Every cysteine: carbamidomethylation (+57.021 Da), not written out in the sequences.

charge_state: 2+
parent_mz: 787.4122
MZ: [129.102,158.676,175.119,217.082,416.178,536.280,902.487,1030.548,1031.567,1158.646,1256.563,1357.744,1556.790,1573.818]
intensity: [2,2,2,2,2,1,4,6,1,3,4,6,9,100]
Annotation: y1 175.119, y8 902.487, y9 1030.548, y10 1158.646, y12 1357.744, b2 217.082, b4 416.178, precursor 1573.818
Possible peptides: {"SEAQKQSDELALVR": "very likely"}
Elemental formula: C65H112N20O25; Monoisotopic mass: 1572.8107 Da; Explained intensity: 87%; Bond coverage: 5 of 13; Neutral mass: 1572.810 Da

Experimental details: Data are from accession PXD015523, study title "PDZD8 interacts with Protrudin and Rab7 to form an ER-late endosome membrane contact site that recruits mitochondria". Taxon: Homo sapiens. Conditions of this sample: strain: HCT116; material: cells; treatment: DSP crosslinking; extract: immunoprecipitation, on-bead tryptic digest. Digestion: trypsin. MS used: Q Exactive Plus. The software merged each recognised isotope cluster into one peak at charge 1.